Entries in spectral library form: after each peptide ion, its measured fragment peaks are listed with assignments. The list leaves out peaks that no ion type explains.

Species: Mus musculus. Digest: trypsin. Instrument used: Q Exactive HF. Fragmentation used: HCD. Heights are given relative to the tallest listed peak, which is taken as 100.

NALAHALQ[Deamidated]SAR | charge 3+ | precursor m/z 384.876
86.097	100	imm L/I
87.056	28	a1
110.071	65	imm H
157.133	16	internal-AL-28
158.092	55	a2
175.118	27	y1
181.108	20	internal-AH-28
185.129	12	internal-AL
186.087	19	b2
209.103	68	internal-AH
246.155	10	y2
280.141	18	internal-AHA
315.175	11	y3-18
322.186	14	internal-LAH
333.188	63	y3
392.208	63	y7^2+
393.222	14	internal-ALAH
418.724	13	y8-18^2+
427.728	49	y8^2+
444.221	21	y4-18
462.230	58	y4
484.268	15	y9^2+
575.317	46	y5
628.343	9	y6-18
646.352	92	y6
783.419	13	y7
854.449	8	y8
Estimated probability: 0.99